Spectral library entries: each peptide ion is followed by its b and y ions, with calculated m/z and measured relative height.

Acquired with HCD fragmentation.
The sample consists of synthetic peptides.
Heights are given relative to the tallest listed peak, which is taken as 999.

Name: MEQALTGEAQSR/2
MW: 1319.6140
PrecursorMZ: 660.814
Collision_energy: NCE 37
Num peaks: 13
175.119 170 y1
261.090 330 b2
262.151 100 y2
389.149 350 b3
390.210 50 y3
460.186 110 b4
461.247 300 y4
590.289 60 y5
647.311 609 y6
748.358 999 y7
861.442 599 y8
932.480 619 y9
1060.538 240 y10

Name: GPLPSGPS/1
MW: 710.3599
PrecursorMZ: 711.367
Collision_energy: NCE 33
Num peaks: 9
155.081 100 b2
203.103 120 y2
260.124 190 y3
268.166 40 b3
347.156 80 y4
444.209 999 y5
452.250 20 b5
509.272 70 b6
557.293 30 y6

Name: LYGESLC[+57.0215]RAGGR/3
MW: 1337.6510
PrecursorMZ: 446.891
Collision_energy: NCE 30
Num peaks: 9
175.119 20 y1
277.155 20 b2
289.162 10 y3
360.199 20 y4
395.211 10 y7++
438.727 140 y8++
503.248 40 y9++
531.759 999 y10++
613.291 509 y11++

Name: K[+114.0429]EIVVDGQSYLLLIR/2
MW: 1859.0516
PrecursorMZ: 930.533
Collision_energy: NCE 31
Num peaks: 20
175.119 170 y1
288.203 100 y2
372.188 549 b2
401.287 140 y3
485.272 759 b3
514.371 110 y4
584.340 529 b4
627.455 80 y5
683.409 260 b5
790.519 80 y6
798.436 80 b6
877.551 170 y7
1005.609 80 y8
1062.631 679 y9
1177.658 999 y10
1233.611 40 b10
1276.726 959 y11
1375.794 649 y12
1488.878 390 y13
1617.921 100 y14

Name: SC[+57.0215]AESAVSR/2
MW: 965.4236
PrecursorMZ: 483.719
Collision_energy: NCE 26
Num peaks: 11
175.119 60 y1
248.070 390 b2
262.151 70 y2
319.107 130 b3
361.219 80 y3
432.257 100 y4
440.203 200 y8++
448.150 40 b4
519.289 470 y5
648.331 589 y6
719.368 999 y7

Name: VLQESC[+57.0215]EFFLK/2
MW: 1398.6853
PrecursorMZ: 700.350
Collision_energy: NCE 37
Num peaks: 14
147.113 979 y1
213.160 759 b2
260.197 999 y2
341.218 230 b3
407.265 969 y3
422.207 60 y6++
465.723 30 y7++
554.334 709 y4
683.376 310 y5
843.407 240 y6
930.439 559 y7
1059.482 410 y8
1187.540 170 y9
1300.624 30 y10

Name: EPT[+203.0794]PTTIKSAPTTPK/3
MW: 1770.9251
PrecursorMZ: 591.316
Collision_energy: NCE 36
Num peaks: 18
147.113 130 y1
227.103 20 b2
244.166 999 y2
272.160 50 y5++
345.213 100 y3
415.243 30 y8++
446.261 490 y4
522.308 70 y10++
543.314 450 y5
572.832 100 y11++
614.351 120 y6
621.359 639 y12++
701.383 350 y7
829.478 340 y8
942.562 140 y9
1043.609 130 y10
1144.657 60 y11
1241.710 140 y12

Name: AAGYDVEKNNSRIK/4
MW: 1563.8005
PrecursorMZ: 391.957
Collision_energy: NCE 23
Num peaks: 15
143.081 130 b2
147.113 20 y1
363.212 30 y9+++
366.212 10 y6++
401.554 20 y10+++
430.259 40 y7++
455.909 180 y11+++
474.916 999 y12+++
494.780 130 y8++
498.595 549 y13+++
544.315 180 y9++
601.828 709 y10++
683.360 90 y11++
711.870 110 y12++
731.416 20 y6

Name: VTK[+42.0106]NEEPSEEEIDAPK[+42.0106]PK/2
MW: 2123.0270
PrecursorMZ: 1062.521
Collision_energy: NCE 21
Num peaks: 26
244.166 130 y2
371.229 60 b3
485.272 60 b4
511.324 180 y4
582.361 160 y5
614.314 150 b5
697.388 130 y6
743.357 509 b6
810.472 70 y7
939.515 50 y8
962.463 250 y16++
1012.987 50 y17++
1056.484 40 b9
1068.557 80 y9
1185.527 20 b10
1197.600 20 y10
1284.632 20 y11
1314.570 20 b11
1381.685 999 y12
1427.654 60 b12
1510.727 180 y13
1542.681 50 b13
1613.718 70 b14
1639.770 60 y14
1753.813 70 y15
1880.876 20 b16

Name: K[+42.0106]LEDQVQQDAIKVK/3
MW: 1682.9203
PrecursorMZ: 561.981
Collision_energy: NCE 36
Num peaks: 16
147.113 340 y1
246.181 370 y2
284.197 819 b2
328.666 40 b5++
374.276 639 y3
413.239 470 b3
487.360 340 y4
528.266 569 b4
558.397 380 y5
656.325 999 b5
673.424 559 y6
700.873 50 y12++
755.393 260 b6
801.483 609 y7
929.541 480 y8
1028.610 140 y9

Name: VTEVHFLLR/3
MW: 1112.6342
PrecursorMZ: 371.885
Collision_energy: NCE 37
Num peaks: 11
175.119 590 y1
201.123 148 b2
288.203 159 y2
330.166 11 b3
343.211 522 y5++
392.745 23 y6++
401.287 386 y3
548.355 999 y4
685.414 375 y5
784.483 125 y6
913.525 23 y7